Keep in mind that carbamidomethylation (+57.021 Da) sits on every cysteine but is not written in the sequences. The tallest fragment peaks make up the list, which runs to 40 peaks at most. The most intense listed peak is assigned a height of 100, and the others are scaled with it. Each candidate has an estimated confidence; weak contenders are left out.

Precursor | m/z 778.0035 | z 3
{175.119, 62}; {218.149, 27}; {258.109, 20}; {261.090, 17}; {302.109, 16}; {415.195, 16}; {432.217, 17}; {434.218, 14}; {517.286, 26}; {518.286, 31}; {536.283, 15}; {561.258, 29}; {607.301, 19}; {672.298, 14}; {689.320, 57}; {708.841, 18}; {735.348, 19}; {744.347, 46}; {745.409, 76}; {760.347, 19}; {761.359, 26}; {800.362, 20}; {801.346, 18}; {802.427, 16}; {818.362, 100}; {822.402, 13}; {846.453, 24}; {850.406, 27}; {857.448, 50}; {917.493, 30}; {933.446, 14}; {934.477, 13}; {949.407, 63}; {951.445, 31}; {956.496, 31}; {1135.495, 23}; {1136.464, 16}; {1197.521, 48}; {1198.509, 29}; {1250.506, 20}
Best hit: LGEVHDGAATMDWMEQEQER
Reliability: 50%
Other possibilities: IGEVHDGAATMDWMEQEQER (confidence 50%)
These differ only by I and L, which have the same mass.
Measured neutral mass: 2330.989 Da
Interpreted peaks, taking the likeliest candidate:
{175.119, 62} = y(1); {218.149, 27} = ?; {258.109, 20} = int EQ; {261.090, 17} = int ME; {302.109, 16} = ?; {415.195, 16} = y(3)-NH3; {432.217, 17} = y(3); {434.218, 14} = ?; {517.286, 26} = ?; {518.286, 31} = ?; {536.283, 15} = b(5); {561.258, 29} = y(4); {607.301, 19} = ?; {672.298, 14} = y(5)-NH3; {689.320, 57} = y(5); {708.841, 18} = ?; {735.348, 19} = ?; {744.347, 46} = ?; {745.409, 76} = ?; {760.347, 19} = ?; {761.359, 26} = b(8)-H2O; {800.362, 20} = y(6)-H2O; {801.346, 18} = y(6)-NH3; {802.427, 16} = ?; {818.362, 100} = y(6); {822.402, 13} = ?; {846.453, 24} = ?; {850.406, 27} = b(9); {857.448, 50} = ?; {917.493, 30} = ?; {933.446, 14} = b(10)-H2O; {934.477, 13} = ?; {949.407, 63} = y(7); {951.445, 31} = b(10); {956.496, 31} = ?; {1135.495, 23} = y(8); {1136.464, 16} = ?; {1197.521, 48} = b(12); {1198.509, 29} = ?; {1250.506, 20} = y(9)

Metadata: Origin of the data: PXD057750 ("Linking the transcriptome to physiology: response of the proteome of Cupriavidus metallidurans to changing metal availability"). Taxon: Cupriavidus metallidurans CH34. Sample conditions: medium: Tris-buffered mineral salt medium with sodium gluconate. The enzyme used for digestion was trypsin. MS/MS on Orbitrap Exploris 480, fragmentation by HCD.